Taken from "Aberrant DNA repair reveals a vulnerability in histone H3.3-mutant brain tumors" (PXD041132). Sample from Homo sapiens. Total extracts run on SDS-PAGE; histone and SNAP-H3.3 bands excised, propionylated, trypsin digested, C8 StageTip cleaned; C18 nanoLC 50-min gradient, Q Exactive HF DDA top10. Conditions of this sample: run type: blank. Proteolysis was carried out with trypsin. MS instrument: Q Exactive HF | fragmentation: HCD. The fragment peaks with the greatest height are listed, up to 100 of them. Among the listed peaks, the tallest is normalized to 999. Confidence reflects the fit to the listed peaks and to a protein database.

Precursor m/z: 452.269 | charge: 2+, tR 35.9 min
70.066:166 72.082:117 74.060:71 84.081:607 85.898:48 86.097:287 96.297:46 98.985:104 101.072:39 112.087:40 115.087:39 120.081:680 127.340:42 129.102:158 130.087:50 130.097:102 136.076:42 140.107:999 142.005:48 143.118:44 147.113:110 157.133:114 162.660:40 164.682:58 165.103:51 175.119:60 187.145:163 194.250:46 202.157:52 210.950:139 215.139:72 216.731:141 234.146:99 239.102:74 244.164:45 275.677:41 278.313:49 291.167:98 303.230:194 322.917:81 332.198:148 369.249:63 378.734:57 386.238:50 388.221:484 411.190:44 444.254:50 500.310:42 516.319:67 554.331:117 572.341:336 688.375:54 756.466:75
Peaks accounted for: y1 (147.113), y2 (234.146), y3 (291.167), y4 (388.221), y5 (572.341), y6 (756.466), y6^2 (378.734), b2 (332.198), b3 (516.319), y1-H2O (129.102), y1-NH3 (130.087), y5-H2O (554.331), imm(P) (70.066), imm(K-NH3) (84.081), imm(F) (120.081)
Candidate sequences:
1. FK(+56.03)K(+56.03)PGSK	good, 90%
Mods: propionylation on K2 and propionylation on K3
Calculated monoisotopic mass: 902.5226 Da
Explained intensity: 46%
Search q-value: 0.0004
Neutral mass: 902.523 Da